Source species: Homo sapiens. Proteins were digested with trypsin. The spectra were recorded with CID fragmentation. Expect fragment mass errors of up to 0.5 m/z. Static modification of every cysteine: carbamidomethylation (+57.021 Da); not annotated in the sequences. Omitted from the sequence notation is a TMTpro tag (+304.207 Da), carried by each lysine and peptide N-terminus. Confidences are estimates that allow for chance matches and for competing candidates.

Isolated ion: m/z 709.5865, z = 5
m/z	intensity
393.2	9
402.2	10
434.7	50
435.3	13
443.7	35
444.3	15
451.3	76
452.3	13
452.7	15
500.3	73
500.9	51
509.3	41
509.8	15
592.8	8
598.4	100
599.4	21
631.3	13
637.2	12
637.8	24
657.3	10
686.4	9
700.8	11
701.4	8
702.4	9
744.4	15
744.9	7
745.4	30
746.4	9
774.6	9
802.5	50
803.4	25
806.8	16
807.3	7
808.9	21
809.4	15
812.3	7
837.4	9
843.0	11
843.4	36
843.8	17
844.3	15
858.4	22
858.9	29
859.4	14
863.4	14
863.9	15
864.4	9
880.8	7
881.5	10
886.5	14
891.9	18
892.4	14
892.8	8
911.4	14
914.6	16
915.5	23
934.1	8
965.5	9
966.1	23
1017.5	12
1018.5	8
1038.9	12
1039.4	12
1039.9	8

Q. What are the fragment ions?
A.
| m/z | ion |
|---|---|
| 598.4 | y2 |
| 451.3 | y1 |
| 802.5 | y4 |
| 509.3 | b8++ |
| 745.4 | y3 |
| 915.5 | y5 or b17++ |
| 858.4 | b16++ or y13++ |
| 599.4 | y2 M+1 |
| 886.5 | b7-H2O |
| 631.3 | b4 |
| 435.3 | a2 |
| 452.3 | y1 M+1 |
| 1017.5 | b8 |
| 746.4 | y3 M+1 |
| 702.4 | b5 |
| 1018.5 | b8 M+1 |
| 701.4 | y10++ |
| 592.8 | y8++ |

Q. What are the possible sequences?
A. TGPAATTLPDGAAAESLVESSEVAVIGFFK
Assignment confidence: confident, 99%

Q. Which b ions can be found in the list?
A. b4, b5 and b8.

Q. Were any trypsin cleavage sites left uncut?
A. None.